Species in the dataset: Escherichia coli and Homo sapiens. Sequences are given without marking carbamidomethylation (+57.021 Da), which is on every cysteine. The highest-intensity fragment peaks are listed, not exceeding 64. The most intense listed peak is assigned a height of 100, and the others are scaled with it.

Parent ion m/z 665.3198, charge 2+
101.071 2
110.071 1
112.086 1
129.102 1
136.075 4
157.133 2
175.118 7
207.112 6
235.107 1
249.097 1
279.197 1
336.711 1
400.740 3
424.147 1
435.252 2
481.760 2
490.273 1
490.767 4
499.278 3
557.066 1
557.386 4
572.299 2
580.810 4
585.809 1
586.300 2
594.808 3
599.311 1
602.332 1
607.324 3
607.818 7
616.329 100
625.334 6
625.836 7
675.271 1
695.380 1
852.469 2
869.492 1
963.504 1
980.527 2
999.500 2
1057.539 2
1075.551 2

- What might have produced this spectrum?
  1. AYQS(+79.97)QDIIRR, 99%

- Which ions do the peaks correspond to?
  616.329 precursor-H3PO4^2, 175.118 y1, 207.112 a2, 557.386 y4, 136.075 Y immonium, 580.810 y9-H3PO4^2, 499.278 y8-H3PO4^2, 400.740 y6^2, 1057.539 b9-H3PO4, 101.071 Q immonium, 435.252 y7-H3PO4^2, 675.271 b6-H3PO4, 235.107 b2, 112.086 R-NH3 immonium, 869.492 y7-H3PO4, 336.711 y5^2

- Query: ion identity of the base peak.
  m/z 616.329 = precursor-H3PO4^2; the whole peptide after loss of phosphoric acid.

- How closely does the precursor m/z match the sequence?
  Calculated m/z: 665.3192; error: +0.9 ppm.